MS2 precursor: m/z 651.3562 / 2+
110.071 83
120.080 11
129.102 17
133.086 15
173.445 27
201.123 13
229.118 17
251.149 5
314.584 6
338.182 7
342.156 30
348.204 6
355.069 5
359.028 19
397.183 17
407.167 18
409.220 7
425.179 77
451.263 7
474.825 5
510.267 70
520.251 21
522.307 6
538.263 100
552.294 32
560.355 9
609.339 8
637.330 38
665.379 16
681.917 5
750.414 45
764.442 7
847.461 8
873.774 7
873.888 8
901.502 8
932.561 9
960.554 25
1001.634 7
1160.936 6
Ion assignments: imm. H = 110.071 | a_2 = 201.123 | b_2 = 229.118 | internal LH = 251.149 | internal THV = 338.182 | y_2 = 342.156 | internal PLH = 348.204 | internal ATHV = 409.220 | internal THVL = 451.263 | a_5 = 510.267 | b_5-H2O = 520.251 | b_5 = 538.263 | y_4 = 552.294 | a_6 = 609.339 | b_6 = 637.330 | y_5 = 665.379 | b_7 = 750.414 | y_6 = 764.442 | b_8 = 847.461 | y_7 = 901.502 | a_9 = 932.561 | b_9 = 960.554
Best hit: VEATHVLPLHW
Confidence in the match: 99%
Not ruled out: -
Modifications: none
Theoretical neutral mass: 1300.6928 Da
Error: +3.9 ppm
Explained intensity: 68%
Protein match: Cell division cycle protein 23 homolog (CDC23, Q9UJX2)
Position in protein: 193-203

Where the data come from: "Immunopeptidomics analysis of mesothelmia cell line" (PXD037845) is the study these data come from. The origin of the sample is Homo sapiens. No protease was added before measurement. Instrument: Orbitrap Fusion.